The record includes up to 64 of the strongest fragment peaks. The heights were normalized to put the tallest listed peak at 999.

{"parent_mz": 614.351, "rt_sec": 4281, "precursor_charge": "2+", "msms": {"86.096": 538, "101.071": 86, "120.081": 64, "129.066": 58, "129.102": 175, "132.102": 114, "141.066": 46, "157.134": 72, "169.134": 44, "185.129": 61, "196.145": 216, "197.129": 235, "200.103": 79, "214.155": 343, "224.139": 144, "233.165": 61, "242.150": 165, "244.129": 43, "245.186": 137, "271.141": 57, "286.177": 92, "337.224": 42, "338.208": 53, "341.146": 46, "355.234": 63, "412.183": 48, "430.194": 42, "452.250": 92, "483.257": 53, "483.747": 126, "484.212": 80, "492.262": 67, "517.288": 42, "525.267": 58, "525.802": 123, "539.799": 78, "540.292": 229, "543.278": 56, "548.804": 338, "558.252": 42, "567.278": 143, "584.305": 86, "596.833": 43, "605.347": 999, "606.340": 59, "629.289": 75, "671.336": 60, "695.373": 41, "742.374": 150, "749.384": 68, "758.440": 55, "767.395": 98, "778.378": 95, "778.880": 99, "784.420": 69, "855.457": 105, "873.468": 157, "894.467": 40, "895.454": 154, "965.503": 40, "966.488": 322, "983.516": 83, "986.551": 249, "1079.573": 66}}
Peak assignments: [(86.096, "imm(L/I)"), (101.071, "a1"), (132.102, "y1"), (157.134, "internal AL-CO"), (185.129, "internal AL"), (200.103, "internal AQ"), (214.155, "a2"), (224.139, "b2-H2O"), (242.150, "b2"), (244.129, "internal DK"), (245.186, "y2"), (271.141, "internal AQA"), (337.224, "b3-H2O"), (338.208, "b3-NH3"), (355.234, "b3"), (430.194, "internal DDKA"), (452.250, "b4-H2O"), (483.257, "b9-H2O^2"), (483.747, "b9-NH3^2"), (492.262, "b9^2"), (539.799, "b10-H2O^2"), (540.292, "b10-NH3^2"), (548.804, "b10^2"), (567.278, "b5-H2O"), (605.347, "precursor-H2O^2"), (695.373, "b6-H2O"), (758.440, "y7"), (767.395, "b7-NH3"), (784.420, "b7"), (855.457, "y8-H2O"), (873.468, "y8"), (894.467, "b8-H2O"), (895.454, "b8-NH3"), (965.503, "b9-H2O"), (966.488, "b9-NH3"), (983.516, "b9"), (986.551, "y9"), (1079.573, "b10-NH3")]
Candidate sequences:
* QLLDDKAQALL - 0.99
Mods: none
Share of listed intensity explained: 72%
Precursor neutral mass: 1226.687 Da
Stretches of unproven order: Q1-L2, D5-A7, Q8-A9

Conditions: In terms of species, the sample is from Homo sapiens. The workflow contained no protease digestion step. Note that the data were acquired on Orbitrap Fusion with HCD fragmentation.